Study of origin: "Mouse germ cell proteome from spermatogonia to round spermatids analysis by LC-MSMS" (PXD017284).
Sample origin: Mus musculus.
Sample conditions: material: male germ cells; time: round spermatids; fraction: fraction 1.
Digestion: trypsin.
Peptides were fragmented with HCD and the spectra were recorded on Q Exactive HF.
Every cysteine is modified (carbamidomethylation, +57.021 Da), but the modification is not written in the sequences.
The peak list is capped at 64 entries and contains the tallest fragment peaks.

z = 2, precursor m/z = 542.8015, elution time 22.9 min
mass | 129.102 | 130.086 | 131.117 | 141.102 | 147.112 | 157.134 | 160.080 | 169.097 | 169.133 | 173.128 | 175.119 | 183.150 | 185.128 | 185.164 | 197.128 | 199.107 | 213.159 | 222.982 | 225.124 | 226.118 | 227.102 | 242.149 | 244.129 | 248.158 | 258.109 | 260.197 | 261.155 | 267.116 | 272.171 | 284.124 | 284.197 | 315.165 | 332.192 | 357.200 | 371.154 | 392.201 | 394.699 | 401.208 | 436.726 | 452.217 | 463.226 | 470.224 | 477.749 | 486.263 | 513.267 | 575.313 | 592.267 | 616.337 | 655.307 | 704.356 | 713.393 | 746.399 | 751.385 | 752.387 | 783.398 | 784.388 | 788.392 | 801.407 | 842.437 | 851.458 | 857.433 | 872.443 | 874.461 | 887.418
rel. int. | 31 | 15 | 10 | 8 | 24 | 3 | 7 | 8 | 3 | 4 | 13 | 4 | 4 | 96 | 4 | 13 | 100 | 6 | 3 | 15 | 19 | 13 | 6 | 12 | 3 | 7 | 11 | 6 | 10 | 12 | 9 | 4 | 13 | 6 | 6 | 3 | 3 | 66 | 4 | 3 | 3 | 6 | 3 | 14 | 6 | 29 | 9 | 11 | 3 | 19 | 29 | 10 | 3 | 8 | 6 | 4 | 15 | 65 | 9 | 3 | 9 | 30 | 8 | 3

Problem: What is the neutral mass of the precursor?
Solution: By the relation M = (m/z − 1.00728) × 2, M is 1083.588 Da.

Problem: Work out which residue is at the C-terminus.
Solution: K, lysine.

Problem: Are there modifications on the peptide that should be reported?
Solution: None.

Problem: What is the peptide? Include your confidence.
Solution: VLAPEGSVANK, confident

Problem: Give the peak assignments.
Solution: 129.102 y1-18, 130.086 y1-17, 141.102 internal AP-28, 147.112 y1, 157.134 internal LA-28, 169.097 internal AP, 185.128 internal LA, 185.164 a2, 199.107 internal PE-28, 213.159 b2, 227.102 internal PE, 244.129 y2-17, 261.155 y2, 284.124 internal PEG, 284.197 b3, 315.165 y3-17, 332.192 y3, 371.154 internal PEGS, 392.201 y8-18^2+, 401.208 y8^2+, 436.726 y9^2+, 470.224 internal PEGSV, 575.313 y6, 704.356 y7, 783.398 y8-18, 784.388 y8-17, 801.407 y8, 872.443 y9

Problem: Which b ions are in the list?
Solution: b2 and b3.

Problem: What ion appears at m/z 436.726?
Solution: Ion: y9^2+. m/z: 436.726. Corresponds to the last 9 residues (APEGSVANK), charge 2+.

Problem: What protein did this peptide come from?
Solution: Ras GTPase-activating protein-binding protein 1 (G3bp1, P97855), residues 113 to 123.